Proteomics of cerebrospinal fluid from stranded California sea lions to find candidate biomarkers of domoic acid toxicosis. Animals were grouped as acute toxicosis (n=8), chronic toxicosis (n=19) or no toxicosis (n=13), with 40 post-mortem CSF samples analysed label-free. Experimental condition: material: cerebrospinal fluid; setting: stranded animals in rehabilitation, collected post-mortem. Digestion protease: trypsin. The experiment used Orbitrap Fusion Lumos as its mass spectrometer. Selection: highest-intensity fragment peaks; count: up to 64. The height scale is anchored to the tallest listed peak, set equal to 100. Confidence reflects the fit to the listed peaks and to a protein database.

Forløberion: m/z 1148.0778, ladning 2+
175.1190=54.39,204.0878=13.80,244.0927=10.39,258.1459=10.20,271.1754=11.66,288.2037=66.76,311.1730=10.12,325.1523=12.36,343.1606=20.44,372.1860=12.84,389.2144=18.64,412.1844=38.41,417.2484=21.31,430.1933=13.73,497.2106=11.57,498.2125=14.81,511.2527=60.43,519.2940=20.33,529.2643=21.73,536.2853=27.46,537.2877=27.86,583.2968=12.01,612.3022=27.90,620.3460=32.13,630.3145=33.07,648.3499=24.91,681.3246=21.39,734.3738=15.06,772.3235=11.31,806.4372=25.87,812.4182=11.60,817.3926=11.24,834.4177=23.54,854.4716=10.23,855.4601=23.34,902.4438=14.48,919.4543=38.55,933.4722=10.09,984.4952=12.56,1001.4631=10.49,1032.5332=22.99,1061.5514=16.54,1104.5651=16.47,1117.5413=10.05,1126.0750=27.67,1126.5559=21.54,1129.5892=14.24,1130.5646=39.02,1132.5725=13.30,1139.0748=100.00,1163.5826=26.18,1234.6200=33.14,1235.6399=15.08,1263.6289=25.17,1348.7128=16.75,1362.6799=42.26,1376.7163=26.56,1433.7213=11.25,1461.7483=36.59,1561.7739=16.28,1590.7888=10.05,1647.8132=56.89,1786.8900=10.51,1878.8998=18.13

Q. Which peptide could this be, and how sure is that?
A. LSQYRGEVQAMLGQSTEELR - 0.99

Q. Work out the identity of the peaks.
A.
175.12: y_1+
288.20: y_2+
417.25: y_3+
734.37: y_6+
919.45: y_8+
1032.53: y_9+
1163.58: y_10+
1234.62: y_11+
1362.68: y_12+
1461.75: y_13+
1590.79: y_14+
1647.81: y_15+
902.44: y_16++
648.35: b_5+
834.42: b_7+
933.47: b_8+
1061.55: b_9+
1132.57: b_10+
1263.63: b_11+
1376.72: b_12+
1433.72: b_13+
1561.77: b_14+
1878.90: b_17+
271.18: y_2-NH3+
529.26: y_4-NH3+
630.31: y_5-NH3+
1786.89: y_16-NH3+
311.17: b_3-H2O+
817.39: b_7-NH3+
1348.71: a_12+
1139.07: p-H2O++